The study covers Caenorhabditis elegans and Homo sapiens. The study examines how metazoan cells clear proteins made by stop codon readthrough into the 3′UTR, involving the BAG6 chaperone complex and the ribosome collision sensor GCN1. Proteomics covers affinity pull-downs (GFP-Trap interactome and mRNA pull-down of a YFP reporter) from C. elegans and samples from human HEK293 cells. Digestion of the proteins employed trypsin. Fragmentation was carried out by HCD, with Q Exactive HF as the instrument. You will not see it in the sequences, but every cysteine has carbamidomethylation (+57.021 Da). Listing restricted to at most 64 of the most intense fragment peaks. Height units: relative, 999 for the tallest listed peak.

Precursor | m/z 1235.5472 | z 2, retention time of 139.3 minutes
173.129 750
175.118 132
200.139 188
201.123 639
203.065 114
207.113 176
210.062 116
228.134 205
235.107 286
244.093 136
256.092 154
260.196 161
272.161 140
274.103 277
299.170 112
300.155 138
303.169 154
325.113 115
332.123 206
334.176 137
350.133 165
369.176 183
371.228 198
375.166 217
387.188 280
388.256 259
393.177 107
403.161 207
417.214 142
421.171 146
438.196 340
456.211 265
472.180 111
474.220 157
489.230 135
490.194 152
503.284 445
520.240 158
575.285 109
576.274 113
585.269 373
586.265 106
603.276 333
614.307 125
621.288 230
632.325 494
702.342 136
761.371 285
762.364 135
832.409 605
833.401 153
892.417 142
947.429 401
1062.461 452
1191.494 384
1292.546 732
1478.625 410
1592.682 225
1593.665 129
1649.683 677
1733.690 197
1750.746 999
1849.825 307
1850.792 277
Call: SIADSFVTGNWTEDDAEEDQLK [0.99]
PTMs: none; Error: -0.9 ppm; Intensity explained: 75%; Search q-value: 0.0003; Protein: Bms1-type G domain-containing protein (CELE_Y61A9LA.10, Q9N306); Organism: Caenorhabditis elegans; Residues whose order the peaks leave open: S1-I2, L21-K22
Ion assignments: 173.129 -> a(2); 201.123 -> b(2); 203.065 -> DS internal; 207.113 -> SF-CO internal; 235.107 -> SF internal; 244.093 -> DQ internal; 256.092 -> ADS-H2O internal; 260.196 -> y(2); 272.161 -> b(3); 274.103 -> ADS internal; 300.155 -> IAD internal; 332.123 -> DSF-H2O internal; 334.176 -> SFV internal; 350.133 -> DSF internal; 369.176 -> b(4)-H2O; 371.228 -> y(3)-NH3; 387.188 -> b(4); 388.256 -> y(3); 421.171 -> ADSF internal; 456.211 -> b(5)-H2O; 474.220 -> b(5); 503.284 -> y(4); 603.276 -> b(6)-H2O; 614.307 -> y(5)-H2O; 621.288 -> b(6); 632.325 -> y(5); 702.342 -> b(7)-H2O; 761.371 -> y(6); 832.409 -> y(7); 947.429 -> y(8); 1062.461 -> y(9); 1191.494 -> y(10); 1292.546 -> y(11); 1478.625 -> y(12); 1592.682 -> y(13); 1649.683 -> y(14); 1733.690 -> y(15)-NH3; 1750.746 -> y(15); 1849.825 -> y(16)